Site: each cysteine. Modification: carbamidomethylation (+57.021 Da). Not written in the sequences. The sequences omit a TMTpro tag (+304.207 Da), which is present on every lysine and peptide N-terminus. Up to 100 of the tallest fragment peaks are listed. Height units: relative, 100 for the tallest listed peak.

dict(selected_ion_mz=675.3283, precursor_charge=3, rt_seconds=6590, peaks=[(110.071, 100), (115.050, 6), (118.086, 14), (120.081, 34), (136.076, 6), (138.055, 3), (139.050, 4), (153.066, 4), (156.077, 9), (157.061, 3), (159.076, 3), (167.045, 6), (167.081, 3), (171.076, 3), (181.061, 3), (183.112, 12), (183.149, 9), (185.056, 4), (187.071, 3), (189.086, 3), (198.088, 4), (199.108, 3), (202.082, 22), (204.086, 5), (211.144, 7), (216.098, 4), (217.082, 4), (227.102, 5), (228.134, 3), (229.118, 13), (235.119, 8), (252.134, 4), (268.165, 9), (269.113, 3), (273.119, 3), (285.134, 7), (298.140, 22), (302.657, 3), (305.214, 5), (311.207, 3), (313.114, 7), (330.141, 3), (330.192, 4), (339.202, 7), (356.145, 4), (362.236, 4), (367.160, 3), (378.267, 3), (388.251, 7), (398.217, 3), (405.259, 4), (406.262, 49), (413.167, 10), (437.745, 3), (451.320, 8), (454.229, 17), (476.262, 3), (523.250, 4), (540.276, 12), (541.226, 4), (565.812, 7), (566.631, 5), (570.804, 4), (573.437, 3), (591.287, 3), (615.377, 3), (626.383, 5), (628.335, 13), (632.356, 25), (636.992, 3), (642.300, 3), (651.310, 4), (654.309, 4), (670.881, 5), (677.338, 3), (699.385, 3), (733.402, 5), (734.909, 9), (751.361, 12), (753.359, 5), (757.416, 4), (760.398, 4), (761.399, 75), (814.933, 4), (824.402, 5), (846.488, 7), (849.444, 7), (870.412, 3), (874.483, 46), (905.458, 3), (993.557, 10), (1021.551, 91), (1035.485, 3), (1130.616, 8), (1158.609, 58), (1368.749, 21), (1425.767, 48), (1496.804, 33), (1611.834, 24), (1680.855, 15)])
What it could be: {"TPEELFHPLGADS[Phospho]QV": 0.99}
Modifications: phosphorylation on S13 | Chemical formula: C81[13C]7H136N19[15N]2O31P | Theoretical neutral mass: 2022.9624 Da | Explained intensity: 71% | Cleavages seen: 12 of 14 | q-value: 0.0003 | Precursor neutral mass: 2022.963 Da
Interpreted peaks: 110.071: imm(H) | 118.086: y1 | 120.081: imm(F) | 159.076: internal AD-CO | 183.149: internal PL-CO | 187.071: internal AD | 199.108: internal PE-CO | 211.144: internal PL | 227.102: internal PE | 228.134: y2-H2O | 229.118: y2-NH3 | 235.119: internal HP | 268.165: internal PLG | 285.134: internal FH | 305.214: cleaved tag | 339.202: internal PLGA | 356.145: internal PEE | 378.267: a1 | 398.217: internal LFH | 406.262: b1 | 454.229: internal PLGAD | 570.804: b7-H2O++ | 628.335: b8++ | 632.356: b3 | 733.402: a4 | 753.359: internal PEELFH | 761.399: b4 | 846.488: a5 | 874.483: b5 | 993.557: a6 | 1021.551: b6 | 1130.616: a7 | 1158.609: b7 | 1368.749: b9 | 1425.767: b10 | 1496.804: b11 | 1611.834: b12 | 1680.855: b13-H3PO4

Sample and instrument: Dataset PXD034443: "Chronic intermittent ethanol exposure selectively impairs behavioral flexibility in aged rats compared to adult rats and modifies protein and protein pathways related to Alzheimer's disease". The sample is from Rattus norvegicus. The sample: material: hippocampus; time: young adult (8 weeks old at start); extract: phosphopeptide enrichment; tmt mix: ethanol gavage and water gavage rats; fraction: 3. The protease here was trypsin. Instrument: Q Exactive HF.